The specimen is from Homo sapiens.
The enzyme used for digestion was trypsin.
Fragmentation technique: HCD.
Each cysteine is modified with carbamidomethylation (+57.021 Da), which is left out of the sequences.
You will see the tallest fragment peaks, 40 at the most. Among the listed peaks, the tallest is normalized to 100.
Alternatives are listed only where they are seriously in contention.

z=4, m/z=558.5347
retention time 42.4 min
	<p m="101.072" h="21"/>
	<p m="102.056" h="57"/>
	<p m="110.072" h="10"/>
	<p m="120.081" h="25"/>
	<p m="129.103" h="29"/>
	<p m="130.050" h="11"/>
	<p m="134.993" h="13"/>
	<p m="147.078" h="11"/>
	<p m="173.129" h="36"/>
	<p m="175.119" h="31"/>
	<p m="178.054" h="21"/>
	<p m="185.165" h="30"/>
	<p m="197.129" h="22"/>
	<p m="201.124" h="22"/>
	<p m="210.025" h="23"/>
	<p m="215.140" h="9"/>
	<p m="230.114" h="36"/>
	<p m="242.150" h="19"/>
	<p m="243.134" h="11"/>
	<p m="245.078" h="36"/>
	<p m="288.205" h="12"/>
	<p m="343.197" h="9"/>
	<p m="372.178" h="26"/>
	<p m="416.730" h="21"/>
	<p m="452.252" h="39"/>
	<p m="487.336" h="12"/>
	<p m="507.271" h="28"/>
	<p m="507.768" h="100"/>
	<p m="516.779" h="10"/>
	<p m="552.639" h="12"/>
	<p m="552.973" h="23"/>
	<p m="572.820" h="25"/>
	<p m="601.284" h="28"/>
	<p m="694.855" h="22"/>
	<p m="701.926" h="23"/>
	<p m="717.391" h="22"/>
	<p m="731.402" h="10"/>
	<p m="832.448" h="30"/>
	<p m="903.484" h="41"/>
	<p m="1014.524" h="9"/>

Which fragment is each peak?
507.77 y9-NH3²⁺ | 102.06 imm(E) | 903.48 y8 | 452.25 y8²⁺ | 230.11 b2 | 245.08 int. ED | 175.12 y1 | 832.45 y7 | 601.28 b5 | 507.27 y9-H2O²⁺ | 372.18 int. LEE | 572.82 y10²⁺ | 694.86 y12²⁺ | 416.73 y7²⁺ | 101.07 imm(Q) | 242.15 int. QL | 288.21 y2 | 487.34 y4 | 243.13 int. LE | 731.40 y6 | 1014.52 y9-NH3 | 343.20 b3 | 215.14 int. LE-CO

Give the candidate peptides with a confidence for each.
TQLEELEDELQATEDAKLR
Reliability: firm, 99%
Alternative assignments: nothing close